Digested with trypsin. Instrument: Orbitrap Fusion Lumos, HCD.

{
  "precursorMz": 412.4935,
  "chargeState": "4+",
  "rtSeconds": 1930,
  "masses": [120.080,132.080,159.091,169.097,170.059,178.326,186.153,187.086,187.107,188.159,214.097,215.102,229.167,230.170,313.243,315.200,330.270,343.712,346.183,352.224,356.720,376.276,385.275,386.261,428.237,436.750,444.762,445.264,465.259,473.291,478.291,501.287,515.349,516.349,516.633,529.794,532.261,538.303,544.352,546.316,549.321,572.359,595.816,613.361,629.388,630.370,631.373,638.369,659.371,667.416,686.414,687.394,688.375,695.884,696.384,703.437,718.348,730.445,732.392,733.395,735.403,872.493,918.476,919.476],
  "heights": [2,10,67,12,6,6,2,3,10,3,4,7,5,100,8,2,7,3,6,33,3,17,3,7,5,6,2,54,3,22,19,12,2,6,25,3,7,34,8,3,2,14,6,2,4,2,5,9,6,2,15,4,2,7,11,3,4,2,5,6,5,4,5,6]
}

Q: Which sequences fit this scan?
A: VDK[TMT6plex]WWGNRK[TMT6plex]
Confidence: secure
Alternatives: nothing close

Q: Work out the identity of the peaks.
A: y1 +K[TMT6plex] = 376.276, y4 +GNR = 703.437, y4²⁺ = 352.224, y5²⁺ +W = 445.264, y6²⁺ +W = 538.303, y7³⁺ +K[TMT6plex] = 478.291, y8³⁺ +D = 516.633, b2 +VD = 215.102, b3 +K[TMT6plex] = 572.359, y2-NH3 = 515.349, y3-NH3 = 629.388, y3-NH3²⁺ = 315.200, y4-NH3 = 686.414, y4-NH3²⁺ = 343.712, y5-NH3 = 872.493, y5-NH3²⁺ = 436.750, y6-NH3²⁺ = 529.794, a2 = 187.107, int. DK[TMT6plex] = 473.291, int. DK[TMT6plex]W = 659.371, Imm-W = 159.091, whole tag = 230.170

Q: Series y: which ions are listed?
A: y1, y4, y5, y6, y7 and y8.

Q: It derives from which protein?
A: Large ribosomal subunit protein uL6 (RPL9, P32969), residues 57 to 65.

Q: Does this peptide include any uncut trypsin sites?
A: No cut occurred after K3 and R8, so the count is 2.

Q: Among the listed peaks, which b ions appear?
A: b2 and b3.